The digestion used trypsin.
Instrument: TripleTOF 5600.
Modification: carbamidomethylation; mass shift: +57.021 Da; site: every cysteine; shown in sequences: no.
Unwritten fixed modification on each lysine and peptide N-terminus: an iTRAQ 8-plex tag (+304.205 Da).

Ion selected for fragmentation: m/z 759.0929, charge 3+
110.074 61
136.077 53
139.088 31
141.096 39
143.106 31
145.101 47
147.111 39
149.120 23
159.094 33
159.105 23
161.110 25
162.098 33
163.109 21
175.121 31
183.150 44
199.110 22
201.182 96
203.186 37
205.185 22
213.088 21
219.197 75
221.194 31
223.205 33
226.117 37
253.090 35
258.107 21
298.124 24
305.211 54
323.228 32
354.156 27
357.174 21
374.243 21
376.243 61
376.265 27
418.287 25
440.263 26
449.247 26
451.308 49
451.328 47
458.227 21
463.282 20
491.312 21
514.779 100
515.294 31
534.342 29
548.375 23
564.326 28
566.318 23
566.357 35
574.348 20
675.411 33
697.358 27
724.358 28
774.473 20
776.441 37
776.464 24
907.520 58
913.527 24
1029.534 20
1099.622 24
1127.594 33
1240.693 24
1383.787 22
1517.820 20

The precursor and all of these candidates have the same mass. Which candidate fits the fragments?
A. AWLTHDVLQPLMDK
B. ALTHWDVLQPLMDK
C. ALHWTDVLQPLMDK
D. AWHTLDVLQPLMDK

AWLTHDVLQPLMDK, candidate A.

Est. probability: 99%
Interpreted peaks: Imm-H = 110.074, Imm-W = 159.094, tag ion = 305.211, b1 = 376.243, b6++ = 514.779, a2 = 534.342, y7-NH3++ = 566.318, b3 = 675.411, b4 = 776.464, y5 = 907.520, b5 = 913.527, a7 = 1099.622, b7 = 1127.594, b8 = 1240.693